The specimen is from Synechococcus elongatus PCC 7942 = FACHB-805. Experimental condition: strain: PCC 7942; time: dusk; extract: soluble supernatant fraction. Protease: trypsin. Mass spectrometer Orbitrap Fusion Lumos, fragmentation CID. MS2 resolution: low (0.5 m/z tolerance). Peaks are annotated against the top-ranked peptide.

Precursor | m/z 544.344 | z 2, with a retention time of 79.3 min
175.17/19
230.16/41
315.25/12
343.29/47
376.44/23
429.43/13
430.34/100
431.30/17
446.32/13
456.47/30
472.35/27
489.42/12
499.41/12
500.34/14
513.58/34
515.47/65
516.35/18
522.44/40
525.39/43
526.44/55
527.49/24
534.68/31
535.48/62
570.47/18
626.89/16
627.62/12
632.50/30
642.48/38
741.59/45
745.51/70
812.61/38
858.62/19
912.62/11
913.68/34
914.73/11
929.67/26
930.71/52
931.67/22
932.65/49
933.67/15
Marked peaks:
| m/z | ion |
|---|---|
| 745.51 | y6 |
| 535.48 | parent-H2O 2+ |
| 343.29 | b1 |
| 741.59 | b4 |
| 812.61 | b5 |
| 642.48 | b3 |
| 913.68 | b6 |
| 456.47 | b2 |
| 632.50 | y5 |
| 175.17 | y1 |
| 446.32 | y4 |
| 315.25 | a1 |
| 914.73 | b6 iso1 |
Possible sequences: {"[TMT6plex]-LLWVATR": "99%"}
Modified residues: a TMT 6/10/11-plex tag on the N-terminus
Elemental formula: C49[13C]4H87N12[15N]O11
Matched intensity: 36%
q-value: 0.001